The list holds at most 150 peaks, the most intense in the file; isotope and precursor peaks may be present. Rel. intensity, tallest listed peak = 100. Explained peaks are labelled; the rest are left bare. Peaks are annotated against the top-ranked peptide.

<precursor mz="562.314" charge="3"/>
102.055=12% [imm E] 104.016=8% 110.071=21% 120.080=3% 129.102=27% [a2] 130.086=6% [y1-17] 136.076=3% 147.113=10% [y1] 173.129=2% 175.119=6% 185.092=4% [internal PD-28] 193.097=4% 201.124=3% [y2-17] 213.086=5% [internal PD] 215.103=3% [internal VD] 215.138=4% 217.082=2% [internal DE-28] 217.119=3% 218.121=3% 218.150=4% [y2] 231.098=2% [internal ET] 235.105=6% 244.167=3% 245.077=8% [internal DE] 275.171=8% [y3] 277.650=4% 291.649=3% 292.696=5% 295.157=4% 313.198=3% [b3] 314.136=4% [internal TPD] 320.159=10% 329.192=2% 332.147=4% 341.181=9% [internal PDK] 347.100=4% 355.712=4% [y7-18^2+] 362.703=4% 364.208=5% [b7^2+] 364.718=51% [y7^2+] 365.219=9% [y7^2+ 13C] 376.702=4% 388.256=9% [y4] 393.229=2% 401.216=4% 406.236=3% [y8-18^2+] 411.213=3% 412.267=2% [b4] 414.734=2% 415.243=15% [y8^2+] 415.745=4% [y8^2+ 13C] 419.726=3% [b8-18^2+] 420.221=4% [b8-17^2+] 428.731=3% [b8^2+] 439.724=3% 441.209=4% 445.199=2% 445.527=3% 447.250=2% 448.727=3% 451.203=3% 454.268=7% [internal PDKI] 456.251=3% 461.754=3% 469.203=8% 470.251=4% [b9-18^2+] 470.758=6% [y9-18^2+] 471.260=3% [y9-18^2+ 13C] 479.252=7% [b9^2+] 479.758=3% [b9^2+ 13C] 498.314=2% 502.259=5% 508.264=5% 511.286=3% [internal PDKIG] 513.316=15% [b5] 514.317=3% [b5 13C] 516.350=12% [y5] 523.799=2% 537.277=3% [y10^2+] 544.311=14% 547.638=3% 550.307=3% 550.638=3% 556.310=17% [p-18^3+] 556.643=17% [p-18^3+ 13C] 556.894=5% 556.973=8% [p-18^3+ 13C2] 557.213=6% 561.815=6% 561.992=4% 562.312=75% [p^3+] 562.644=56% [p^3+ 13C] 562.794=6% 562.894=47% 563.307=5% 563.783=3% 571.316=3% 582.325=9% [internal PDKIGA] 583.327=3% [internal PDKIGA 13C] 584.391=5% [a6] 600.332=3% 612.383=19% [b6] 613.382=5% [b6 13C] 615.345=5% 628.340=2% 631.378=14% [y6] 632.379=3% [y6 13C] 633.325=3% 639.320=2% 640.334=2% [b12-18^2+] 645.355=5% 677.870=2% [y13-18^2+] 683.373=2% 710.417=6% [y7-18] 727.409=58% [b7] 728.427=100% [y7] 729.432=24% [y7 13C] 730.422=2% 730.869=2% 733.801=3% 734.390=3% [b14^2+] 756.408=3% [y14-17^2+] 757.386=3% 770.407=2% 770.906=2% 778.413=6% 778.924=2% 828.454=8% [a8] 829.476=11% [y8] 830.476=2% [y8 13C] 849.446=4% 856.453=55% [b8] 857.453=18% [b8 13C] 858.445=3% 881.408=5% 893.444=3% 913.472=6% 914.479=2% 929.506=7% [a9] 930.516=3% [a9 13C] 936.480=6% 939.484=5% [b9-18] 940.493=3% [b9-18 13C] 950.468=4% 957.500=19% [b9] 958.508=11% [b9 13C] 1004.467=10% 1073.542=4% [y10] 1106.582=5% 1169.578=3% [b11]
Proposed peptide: GVRVTVDETPDKIGAK
Certainty: 99%
PTMs: none
Monoisotopic mass: 1683.9155 Da
Cleavages seen: 13 of 15
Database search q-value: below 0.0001
Species: Akkermansia muciniphila
Observed mass: 1683.920 Da
Probably mixed in: HGHHIGLSGFTPAGTAK (3+, m/z 563.29): 332.147 -> b3, 469.203 -> b4, 544.311 -> y6, 645.355 -> y7, 849.446 -> y9, 936.480 -> y10, 1106.582 -> y12

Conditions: The analysed material came from Akkermansia muciniphila ATCC BAA-835. Conditions of this sample: strain: MucT (ATCC BAA-835); material: cells; medium: basal medium; treatment: vehicle control; time: 12 h. Enzyme used for proteolysis: trypsin. Instrument: Orbitrap Exploris 480; fragmentation: HCD.